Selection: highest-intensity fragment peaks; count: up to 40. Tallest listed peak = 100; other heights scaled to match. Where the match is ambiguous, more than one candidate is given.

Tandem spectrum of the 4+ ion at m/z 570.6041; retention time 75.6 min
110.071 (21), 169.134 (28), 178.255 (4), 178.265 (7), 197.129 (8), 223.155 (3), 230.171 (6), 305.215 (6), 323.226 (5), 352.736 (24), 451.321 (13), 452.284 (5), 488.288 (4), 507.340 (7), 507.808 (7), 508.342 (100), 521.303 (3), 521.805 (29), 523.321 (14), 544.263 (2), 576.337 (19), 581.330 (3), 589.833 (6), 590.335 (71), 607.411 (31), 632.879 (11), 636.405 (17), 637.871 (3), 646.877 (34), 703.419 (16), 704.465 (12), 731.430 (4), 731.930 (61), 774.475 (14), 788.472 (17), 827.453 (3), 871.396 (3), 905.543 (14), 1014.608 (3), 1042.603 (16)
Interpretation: [TMTpro]-FALPTAHHILGLPVGK[TMTpro]
Estimated probability: 99%
Calculated monoisotopic mass: 2278.3811 Da
Precursor error: +2.7 ppm
Intensity explained: 85%
Bonds covered: 13 of 15
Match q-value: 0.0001
Protein: NADH-cytochrome b5 reductase 1 (Cyb5r1, Q9DB73)
Residues: 66-81
Peak annotations: 451.321 [y1] | 508.342 [y2] | 607.411 [y3] | 704.465 [y4] | 352.736 [y4++] | 452.284 [b1] | 523.321 [b2] | 636.405 [b3] | 905.543 [b6] | 1042.603 [b7] | 521.805 [b7++] | 590.335 [b8++] | 646.877 [b9++] | 703.419 [b10++] | 731.930 [b11++] | 488.288 [b11+++] | 788.472 [b12++] | 581.330 [b8-H2O++] | 637.871 [b9-H2O++] | 1014.608 [a7] | 169.134 [int PV-CO] | 197.129 [int PV] | 544.263 [int PTAHH] | 110.071 [immonium H] | 305.215 [intact tag]

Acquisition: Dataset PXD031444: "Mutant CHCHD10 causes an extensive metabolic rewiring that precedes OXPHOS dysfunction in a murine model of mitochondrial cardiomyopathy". Source organism: Mus musculus. Peptides were generated by digestion with trypsin. Instrument: Orbitrap Fusion Lumos, HCD.